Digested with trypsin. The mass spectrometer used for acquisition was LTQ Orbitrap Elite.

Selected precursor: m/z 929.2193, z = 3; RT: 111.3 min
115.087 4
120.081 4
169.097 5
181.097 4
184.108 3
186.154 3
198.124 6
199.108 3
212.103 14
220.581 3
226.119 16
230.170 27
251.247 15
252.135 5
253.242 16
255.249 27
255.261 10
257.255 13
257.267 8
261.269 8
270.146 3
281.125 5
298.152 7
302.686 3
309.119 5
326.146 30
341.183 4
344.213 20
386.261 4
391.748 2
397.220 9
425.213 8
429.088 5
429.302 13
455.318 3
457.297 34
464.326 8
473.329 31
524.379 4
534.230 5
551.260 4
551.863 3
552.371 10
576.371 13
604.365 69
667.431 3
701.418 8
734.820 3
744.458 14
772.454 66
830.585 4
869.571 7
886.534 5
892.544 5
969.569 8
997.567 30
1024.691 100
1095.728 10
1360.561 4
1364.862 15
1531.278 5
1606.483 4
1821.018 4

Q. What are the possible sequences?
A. [TMT6plex]-NLFPAPQPNNVPTAAPPK[TMT6plex]PK[TMT6plex] (prob. 99%)

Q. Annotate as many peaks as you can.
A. {"imm. F": 120.081, "int(PA)": 169.097, "int(PT-H2O)": 181.097, "int(PN-CO)": 184.108, "int(PQ-CO)": 198.124, "int(PT)": 199.108, "int(PN)": 212.103, "int(PQ)": 226.119, "tag ion": 230.170, "int(PTA-H2O)": 252.135, "int(PTA)": 270.146, "int(PNN)": 326.146, "int(PTAA)": 341.183, "b1": 344.213, "int(PNNV)": 425.213, "a2": 429.302, "y2-H2O": 455.318, "b2": 457.297, "y4 2+": 464.326, "y2": 473.329, "int(PQPNN)": 551.260, "int(PPK[TMT6plex])": 552.371, "a3": 576.371, "b3": 604.365, "b4": 701.418, "a5": 744.458, "b5": 772.454, "y3": 830.585, "y13-NH3 2+": 886.534, "a7": 969.569, "b7": 997.567, "y5": 1024.691, "y6": 1095.728, "y9": 1364.862}